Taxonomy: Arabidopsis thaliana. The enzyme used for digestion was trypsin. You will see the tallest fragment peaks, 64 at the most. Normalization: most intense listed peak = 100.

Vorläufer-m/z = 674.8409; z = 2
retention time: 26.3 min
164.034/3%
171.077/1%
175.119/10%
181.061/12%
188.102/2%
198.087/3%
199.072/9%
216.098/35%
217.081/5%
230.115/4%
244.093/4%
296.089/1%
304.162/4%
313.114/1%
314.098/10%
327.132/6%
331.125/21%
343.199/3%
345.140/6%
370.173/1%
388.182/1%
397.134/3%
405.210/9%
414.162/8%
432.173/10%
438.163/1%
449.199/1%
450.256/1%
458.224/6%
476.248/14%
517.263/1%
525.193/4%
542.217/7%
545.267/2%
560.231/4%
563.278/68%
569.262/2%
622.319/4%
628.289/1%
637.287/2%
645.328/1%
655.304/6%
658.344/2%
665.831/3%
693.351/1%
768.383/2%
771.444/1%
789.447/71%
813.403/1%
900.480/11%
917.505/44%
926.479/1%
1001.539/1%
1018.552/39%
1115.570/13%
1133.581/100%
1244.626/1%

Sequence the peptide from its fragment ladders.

At charge 2+, a precursor m/z of 674.8409 gives a neutral mass of 1347.667 Da.

y series | from C-terminus | start H2O + H+ (19.018):
y1 175.119: +156.101 = R
y2 304.162: +129.043 = E
y3 405.210: +101.048 = T
y4 476.248: +71.038 = A
y5 563.278: +87.030 = S
y7 789.447: +226.169 = a mass that would fit L/I + L/I
y8 917.505: +128.058 = Q
y9 1018.552: +101.047 = T
y10 1133.581: +115.029 = D
Beyond the last y ion, up to the whole peptide (MH+): 215.09 = a mass that would fit N + T, or Q + S

b series, N-terminal residue first, counted from a proton (1.007):
b2 216.098: +215.091 = a mass that would fit N + T, or Q + S
b3 331.125: +115.027 = D
b4 432.173: +101.048 = T
b5 560.231: +128.058 = Q

Partial sequence: <215.091>DTQ<226.169>SATER.

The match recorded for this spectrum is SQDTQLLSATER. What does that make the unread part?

Gap 215.091 -> SQ (215.091)
Gap 226.169 -> LL (226.168)
Peptide mass: 1347.663 Da (calculated).

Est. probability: 99%
Assigned peaks: 175.12 is y(1); 188.10 is a(2); 198.09 is b(2)-18; 199.07 is b(2)-17; 216.10 is b(2); 217.08 is int(DT); 230.12 is int(TQ); 244.09 is int(QD); 304.16 is y(2); 313.11 is b(3)-18; 314.10 is b(3)-17; 327.13 is int(QDT-18); 331.13 is b(3); 343.20 is int(TQL); 345.14 is int(QDT); 388.18 is y(3)-17; 405.21 is y(3); 414.16 is b(4)-18; 432.17 is b(4); 450.26 is y(8)-18(2+); 458.22 is int(DTQL); 476.25 is y(4); 542.22 is b(5)-18; 545.27 is y(5)-18; 560.23 is b(5); 563.28 is y(5); 622.32 is y(11)-18(2+); 655.30 is b(6)-18; 665.83 is p-18(2+); 768.38 is b(7)-18; 789.45 is y(7); 900.48 is y(8)-17; 917.51 is y(8); 1018.55 is y(9); 1115.57 is y(10)-18; 1133.58 is y(10)